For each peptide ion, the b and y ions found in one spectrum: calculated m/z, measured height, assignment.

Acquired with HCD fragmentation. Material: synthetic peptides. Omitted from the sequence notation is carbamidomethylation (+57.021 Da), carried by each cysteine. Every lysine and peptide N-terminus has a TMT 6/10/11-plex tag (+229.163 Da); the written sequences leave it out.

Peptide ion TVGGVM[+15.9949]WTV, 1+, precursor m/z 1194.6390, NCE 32
	1077.560=8.0 "b_8"
	976.512=11.0 "b_7"
	864.428=1.0 "y_8"
	790.433=31.0 "b_6"
	643.398=100.0 "b_5"
	552.249=2.0 "y_4"
	544.329=56.0 "b_4"
	487.308=27.0 "b_3"
	430.286=50.0 "b_2"
	405.213=2.0 "y_3"
	331.218=41.0 "b_1"
	219.134=1.0 "y_2"

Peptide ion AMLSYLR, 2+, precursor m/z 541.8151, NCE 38
	908.511=8.0 "b_6"
	795.427=25.0 "b_5"
	782.423=10.0 "y_6"
	651.382=6.0 "y_5"
	632.364=46.0 "b_4"
	545.332=23.0 "b_3"
	538.298=6.0 "y_4"
	451.266=3.0 "y_3"
	432.248=20.0 "b_2"
	301.207=23.0 "b_1"
	288.203=6.0 "y_2"
	175.119=100.0 "y_1"

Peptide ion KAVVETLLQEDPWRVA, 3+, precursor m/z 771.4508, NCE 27
	1555.812=3.0 "y_13"
	1312.860=3.0 "b_8"
	1199.776=5.0 "b_7"
	1113.569=10.0 "y_9"
	1000.485=16.0 "y_8"
	985.645=4.0 "b_5"
	872.426=15.0 "y_7"
	842.998=99.0 "b_11^2"
	785.484=18.0 "b_10^2"
	743.383=14.0 "y_6"
	720.963=20.0 "b_9^2"
	656.934=38.0 "b_8^2"
	628.357=100.0 "y_5"
	600.392=49.0 "b_7^2"
	543.850=22.0 "b_6^2"
	531.304=3.0 "y_4"
	493.326=17.0 "b_5^2"
	428.805=13.0 "b_4^2"
	379.270=13.0 "b_3^2"
	345.224=2.0 "y_3"

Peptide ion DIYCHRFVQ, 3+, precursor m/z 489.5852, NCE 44
	918.434=3.0 "b_5"
	846.404=3.0 "y_6"
	781.375=11.0 "b_4"
	686.373=6.0 "y_5"
	621.345=22.0 "b_3"
	611.305=1.0 "b_7^2"
	549.314=6.0 "y_4"
	537.771=17.0 "b_6^2"
	459.721=2.0 "b_5^2"
	458.281=54.0 "b_2"
	345.197=100.0 "b_1"
	246.145=2.0 "y_2"
	147.076=17.0 "y_1"

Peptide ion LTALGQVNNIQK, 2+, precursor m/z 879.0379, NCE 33
	1414.822=20.0 "y_11"
	1381.800=9.0 "b_11"
	1313.774=13.0 "y_10"
	1253.741=14.0 "b_10"
	1242.737=18.0 "y_9"
	1140.657=19.0 "b_9"
	1129.653=47.0 "y_8"
	1072.631=11.0 "y_7"
	1026.615=13.0 "b_8"
	944.573=27.0 "y_6"
	912.572=37.0 "b_7"
	845.504=50.0 "y_5"
	813.503=57.0 "b_6"
	731.461=41.0 "y_4"
	707.914=3.0 "y_11^2"
	685.445=34.0 "b_5"
	628.423=85.0 "b_4"
	621.872=1.0 "y_9^2"
	617.418=28.0 "y_3"
	515.339=100.0 "b_3"
	504.334=88.0 "y_2"
	444.302=66.0 "b_2"
	376.276=97.0 "y_1"
	343.254=96.0 "b_1"

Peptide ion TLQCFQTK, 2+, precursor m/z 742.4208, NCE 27
	1153.624=58.0 "y_7"
	1108.566=31.0 "b_7"
	1040.540=62.0 "y_6"
	1007.518=48.0 "b_6"
	912.481=77.0 "y_5"
	879.460=34.0 "b_5"
	752.450=59.0 "y_4"
	732.391=41.0 "b_4"
	605.382=57.0 "y_3"
	572.361=85.0 "b_3"
	477.323=66.0 "y_2"
	444.302=89.0 "b_2"
	376.276=98.0 "y_1"
	331.218=100.0 "b_1"

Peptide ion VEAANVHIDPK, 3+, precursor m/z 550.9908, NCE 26
	950.526=2.0 "b_7"
	838.498=6.0 "y_5"
	813.467=53.0 "b_6"
	714.398=24.0 "b_5"
	701.440=32.0 "y_4"
	661.867=2.0 "y_10^2"
	600.355=4.0 "b_4"
	597.346=2.0 "y_9^2"
	589.822=77.0 "b_9^2"
	588.355=51.0 "y_3"
	532.309=39.0 "b_8^2"
	529.318=2.0 "b_3"
	475.766=99.0 "b_7^2"
	473.328=100.0 "y_2"
	469.287=3.0 "y_6^2"
	458.281=2.0 "b_2"
	419.753=28.0 "y_5^2"
	376.276=6.0 "y_1"
	329.239=1.0 "b_1"
	237.168=1.0 "y_2^2"

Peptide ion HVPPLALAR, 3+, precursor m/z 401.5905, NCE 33
	737.467=12.0 "y_7"
	640.414=72.0 "y_6"
	563.350=1.0 "b_3"
	543.361=27.0 "y_5"
	466.298=93.0 "b_2"
	430.277=39.0 "y_4"
	387.247=1.0 "b_5^2"
	369.237=39.0 "y_7^2"
	367.229=100.0 "b_1"
	359.240=9.0 "y_3"
	330.705=2.0 "b_4^2"
	320.711=26.0 "y_6^2"
	282.179=30.0 "b_3^2"
	246.156=4.0 "y_2"
	233.652=7.0 "b_2^2"
	184.118=4.0 "b_1^2"
	175.119=14.0 "y_1"

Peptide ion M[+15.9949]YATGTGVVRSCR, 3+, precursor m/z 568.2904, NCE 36
	1326.658=4.1 "y_12"
	1092.558=4.1 "y_10"
	1026.513=4.1 "b_8"
	991.510=6.1 "y_9"
	927.444=18.4 "b_7"
	870.423=6.1 "b_6"
	833.441=6.1 "y_7"
	769.375=12.2 "b_5"
	764.876=10.2 "b_12^2"
	712.354=14.3 "b_4"
	684.861=2.0 "b_11^2"
	677.351=10.2 "y_5"
	663.833=89.8 "y_12^2"
	611.306=18.4 "b_3"
	582.301=36.7 "y_11^2"
	578.283=4.1 "y_4"
	540.269=22.4 "b_2"
	496.259=100.0 "y_9^2"
	467.748=6.1 "y_8^2"
	422.182=36.7 "y_3"
	417.224=38.8 "y_7^2"
	388.713=4.1 "y_6^2"
	377.206=16.3 "b_1"
	339.179=8.2 "y_5^2"
	335.150=8.2 "y_2"
	289.645=4.1 "y_4^2"
	175.119=53.1 "y_1"

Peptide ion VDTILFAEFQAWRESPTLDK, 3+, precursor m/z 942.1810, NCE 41
	1265.698=2.0 "b_9"
	1248.652=2.0 "y_19^2"
	1225.134=4.0 "b_19^2"
	1191.139=2.0 "y_18^2"
	1118.630=14.0 "b_8"
	1084.073=2.0 "y_16^2"
	1027.531=3.0 "y_15^2"
	1018.562=5.0 "y_7"
	989.587=10.0 "b_7"
	918.550=18.0 "b_6"
	889.519=11.0 "y_6"
	853.957=5.0 "y_12^2"
	802.487=20.0 "y_5"
	771.481=55.0 "b_5"
	705.434=4.0 "y_4"
	680.875=2.0 "y_9^2"
	658.397=52.0 "b_4"
	604.387=10.0 "y_3"
	545.313=63.0 "b_3"
	491.303=18.0 "y_2"
	444.266=97.0 "b_2"
	376.276=100.0 "y_1"
	329.239=35.0 "b_1"

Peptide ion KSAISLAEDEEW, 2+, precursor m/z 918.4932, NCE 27
	1373.804=1.0 "b_9"
	1258.777=2.0 "b_8"
	1129.734=4.0 "b_7"
	1058.697=4.0 "b_6"
	945.613=3.0 "b_5"
	858.581=8.0 "b_4"
	816.448=100.0 "b_11^2"
	778.289=2.0 "y_6"
	751.927=54.0 "b_10^2"
	745.497=3.0 "b_3"
	707.252=1.0 "y_5"
	687.406=69.0 "b_9^2"
	674.460=2.0 "b_2"
	629.892=27.0 "b_8^2"
	587.428=4.0 "b_1"
	578.209=1.0 "y_4"
	565.371=20.0 "b_7^2"
	529.852=15.0 "b_6^2"
	463.182=1.0 "y_3"
	334.140=4.0 "y_2"
	205.097=5.0 "y_1"

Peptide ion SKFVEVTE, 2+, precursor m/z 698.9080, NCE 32
	1148.708=4.0 "b_6"
	1080.614=1.0 "y_7"
	1049.640=8.0 "b_5"
	920.597=4.0 "b_4"
	821.529=2.0 "b_3"
	674.460=1.0 "b_2"
	625.381=51.0 "b_7^2"
	574.858=83.0 "b_6^2"
	525.323=100.0 "b_5^2"
	460.802=21.0 "b_4^2"
	348.177=1.0 "y_3"
	317.202=2.0 "b_1"
	249.108=15.0 "y_2"
	148.060=3.0 "y_1"

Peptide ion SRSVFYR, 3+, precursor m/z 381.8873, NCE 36
	806.472=5.0 "b_5"
	671.351=32.0 "y_5"
	659.404=3.0 "b_4"
	584.319=20.0 "y_4"
	485.251=89.0 "y_3"
	414.230=3.0 "y_6^2"
	403.740=19.0 "b_5^2"
	338.182=40.0 "y_2"
	330.206=18.0 "b_4^2"
	317.202=13.0 "b_1"
	280.671=15.0 "b_3^2"
	243.129=3.0 "y_3^2"
	237.155=29.0 "b_2^2"
	175.119=100.0 "y_1"